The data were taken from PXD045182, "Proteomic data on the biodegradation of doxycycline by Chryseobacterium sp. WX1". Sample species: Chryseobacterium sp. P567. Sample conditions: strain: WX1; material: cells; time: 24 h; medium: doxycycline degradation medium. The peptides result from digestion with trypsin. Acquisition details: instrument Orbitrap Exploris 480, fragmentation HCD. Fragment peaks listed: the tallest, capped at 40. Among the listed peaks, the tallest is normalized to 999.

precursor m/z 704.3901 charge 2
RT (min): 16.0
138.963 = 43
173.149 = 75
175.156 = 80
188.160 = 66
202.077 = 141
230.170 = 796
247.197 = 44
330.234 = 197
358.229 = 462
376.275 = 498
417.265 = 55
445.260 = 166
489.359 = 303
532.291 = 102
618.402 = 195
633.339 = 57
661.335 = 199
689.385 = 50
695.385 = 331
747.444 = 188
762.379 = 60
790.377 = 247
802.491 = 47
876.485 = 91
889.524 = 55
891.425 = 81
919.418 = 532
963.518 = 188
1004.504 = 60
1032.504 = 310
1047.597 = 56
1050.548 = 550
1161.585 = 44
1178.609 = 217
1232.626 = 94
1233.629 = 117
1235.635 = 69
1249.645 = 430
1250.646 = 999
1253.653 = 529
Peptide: [TMT6plex]-QSSEEEIK[TMT6plex] (confidence 99%)
Chemical formula: C54[13C]8H104N12[15N]2O22
Theoretical neutral mass: 1406.7659 Da
Precursor mass error: -0.2 ppm
Matched intensity: 64%
Bond coverage: 7 of 7
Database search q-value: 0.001
Residues the ladder does not order: none
Peak identities: intact tag at 230.170 | a1 at 330.234 | b1 at 358.229 | y1 at 376.275 | a2 at 417.265 | b2 at 445.260 | y2 at 489.359 | b3 at 532.291 | y3 at 618.402 | a4 at 633.339 | b4 at 661.335 | precursor-H2O++ at 695.385 | y4 at 747.444 | a5 at 762.379 | b5 at 790.377 | y5 at 876.485 | a6 at 891.425 | b6 at 919.418 | y6 at 963.518 | a7 at 1004.504 | b7 at 1032.504 | y7 at 1050.548